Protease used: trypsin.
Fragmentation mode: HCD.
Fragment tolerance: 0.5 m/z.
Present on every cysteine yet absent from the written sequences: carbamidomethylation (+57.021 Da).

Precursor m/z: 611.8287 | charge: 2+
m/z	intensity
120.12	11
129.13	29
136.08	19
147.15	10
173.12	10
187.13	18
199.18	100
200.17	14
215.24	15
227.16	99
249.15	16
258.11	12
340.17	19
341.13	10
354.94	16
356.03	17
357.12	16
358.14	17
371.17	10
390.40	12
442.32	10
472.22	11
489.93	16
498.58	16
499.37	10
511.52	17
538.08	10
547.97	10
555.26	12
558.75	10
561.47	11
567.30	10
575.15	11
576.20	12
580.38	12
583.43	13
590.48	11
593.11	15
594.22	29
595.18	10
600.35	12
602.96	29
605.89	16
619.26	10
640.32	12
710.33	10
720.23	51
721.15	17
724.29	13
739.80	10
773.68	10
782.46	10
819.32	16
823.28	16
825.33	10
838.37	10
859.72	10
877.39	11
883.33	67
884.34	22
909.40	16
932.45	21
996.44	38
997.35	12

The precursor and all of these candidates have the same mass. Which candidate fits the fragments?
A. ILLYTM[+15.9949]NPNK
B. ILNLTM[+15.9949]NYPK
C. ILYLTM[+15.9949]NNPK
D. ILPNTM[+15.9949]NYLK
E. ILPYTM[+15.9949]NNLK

A, which is ILLYTM[+15.9949]NPNK.

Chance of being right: 99%
Fragment assignments: a2+ = 199.18, b2+ = 227.16, y7+ = 883.33, y6+ = 720.23, y8+ = 996.44, precursor-H2O++ = 602.96, y7+ iso1 = 884.34, imm(Y) = 136.08, b3+ = 340.17, y3+ = 358.14, y6+ iso1 = 721.15, y8+ iso1 = 997.35, y9++ = 555.26, y4+ = 472.22, y1+ = 147.15, y7++ = 442.32, y5+ = 619.26